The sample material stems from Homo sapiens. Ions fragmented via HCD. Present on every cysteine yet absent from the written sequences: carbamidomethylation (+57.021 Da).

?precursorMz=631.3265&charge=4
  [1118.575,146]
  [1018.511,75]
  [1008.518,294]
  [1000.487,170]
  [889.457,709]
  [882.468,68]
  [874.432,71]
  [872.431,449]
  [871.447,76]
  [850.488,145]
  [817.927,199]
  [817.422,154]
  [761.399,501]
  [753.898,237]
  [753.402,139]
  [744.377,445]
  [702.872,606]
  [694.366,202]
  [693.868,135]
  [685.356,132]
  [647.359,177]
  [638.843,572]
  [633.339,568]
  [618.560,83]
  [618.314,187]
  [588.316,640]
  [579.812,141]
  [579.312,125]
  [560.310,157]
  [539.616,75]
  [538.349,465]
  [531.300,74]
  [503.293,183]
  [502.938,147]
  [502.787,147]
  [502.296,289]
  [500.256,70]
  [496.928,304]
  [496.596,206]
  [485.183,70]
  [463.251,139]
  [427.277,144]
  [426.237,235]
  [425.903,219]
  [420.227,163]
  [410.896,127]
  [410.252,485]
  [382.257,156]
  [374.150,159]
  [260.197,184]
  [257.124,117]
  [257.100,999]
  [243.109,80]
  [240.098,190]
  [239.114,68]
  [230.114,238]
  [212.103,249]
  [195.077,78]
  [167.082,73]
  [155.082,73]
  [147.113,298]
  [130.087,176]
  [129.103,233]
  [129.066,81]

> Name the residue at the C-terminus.
It is lysine (K).

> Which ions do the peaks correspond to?
y1 +K (147.113), y2 +L (260.197), y4 +NQ (502.296), y5 +M (633.339), y6 +Q (761.399), y7 +Q (889.457), y9 +TQ (1118.575), b4 (410.252), b5 +K (538.349), b9 (850.488), b11^2 +PG (502.787), b12^2 +G (531.300), b14^2 +GG (588.316), b15^2 +T (638.843), b15^3 (426.237), b16^2 +Q (702.872), b17^2 +T (753.402), b18^2 +Q (817.422), y1-H2O (129.103), y1-NH3 (130.087), y6-NH3 (744.377), y7-NH3 (872.431), y8-NH3 (1000.487), b14-H2O^2 (579.312), b14-NH3^2 (579.812), b16-H2O^2 (693.868), b16-NH3^2 (694.366), a4 (382.257), internal GP (155.082), internal GGP (212.103), internal TQ (230.114), internal NQ (243.109), internal QQ (257.124), internal QMN (374.150), b11^2 iso1 (503.293), b17^2 iso1 (753.898), b18^2 iso1 (817.927)

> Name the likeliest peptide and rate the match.
RGPVKPTGGPGGGGTQTQQQMNQLK
Confidence in the match: high, 99%

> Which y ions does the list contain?
y1, y2, y4, y5, y6, y7 and y9.

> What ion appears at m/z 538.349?
The peak at m/z 538.349 is b5: the first 5 residues (RGPVK), charge 1+.